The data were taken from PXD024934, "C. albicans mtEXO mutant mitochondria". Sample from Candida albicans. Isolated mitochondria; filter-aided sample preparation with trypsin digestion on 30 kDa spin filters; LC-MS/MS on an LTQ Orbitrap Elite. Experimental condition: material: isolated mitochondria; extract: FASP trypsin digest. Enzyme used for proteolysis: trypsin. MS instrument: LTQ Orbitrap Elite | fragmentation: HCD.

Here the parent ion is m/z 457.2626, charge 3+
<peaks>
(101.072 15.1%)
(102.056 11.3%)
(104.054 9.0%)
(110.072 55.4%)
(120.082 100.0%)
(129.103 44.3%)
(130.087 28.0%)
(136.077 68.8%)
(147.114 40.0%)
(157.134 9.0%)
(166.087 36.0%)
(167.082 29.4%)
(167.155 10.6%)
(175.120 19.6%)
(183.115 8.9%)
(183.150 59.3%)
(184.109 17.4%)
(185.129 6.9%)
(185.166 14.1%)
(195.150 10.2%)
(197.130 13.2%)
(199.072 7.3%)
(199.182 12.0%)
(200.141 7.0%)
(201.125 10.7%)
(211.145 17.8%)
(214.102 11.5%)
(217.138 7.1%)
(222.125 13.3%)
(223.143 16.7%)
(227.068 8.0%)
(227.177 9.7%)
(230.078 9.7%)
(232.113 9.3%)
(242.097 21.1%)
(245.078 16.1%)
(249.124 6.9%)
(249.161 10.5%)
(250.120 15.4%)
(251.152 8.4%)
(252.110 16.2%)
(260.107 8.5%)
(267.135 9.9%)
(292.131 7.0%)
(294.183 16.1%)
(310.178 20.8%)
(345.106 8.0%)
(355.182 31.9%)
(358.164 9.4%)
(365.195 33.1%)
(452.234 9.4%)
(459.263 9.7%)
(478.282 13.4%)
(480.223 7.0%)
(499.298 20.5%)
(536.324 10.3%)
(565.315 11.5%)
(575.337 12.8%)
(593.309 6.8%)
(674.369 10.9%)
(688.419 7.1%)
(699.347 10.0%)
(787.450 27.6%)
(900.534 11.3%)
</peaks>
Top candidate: QMIPILNHIYK (0.99)
Modified residues: none; Monoisotopic mass: 1368.7588 Da; Share of listed intensity explained: 44%; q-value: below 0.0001; Protein: Protein MSS2, mitochondrial (MSS2, A0A1D8PP45); Residues: 72-82; Species: Candida albicans; Measured neutral mass: 1368.766 Da
Peak labels:
a1 101.072
immonium M 104.054
immonium H 110.072
y1-H2O 129.103
y1-NH3 130.087
immonium Y 136.077
y1 147.114
a2 232.113
b2-H2O 242.097
b2 260.107
y2 310.178
b3-H2O 355.182
int. LNH 365.195
b4-H2O 452.234
int. ILNH 478.282
y8^2+ 499.298
b5-H2O 565.315
int. PILNH 575.337
y5 674.369
int. PILNHI 688.419
y6 787.450
y7 900.534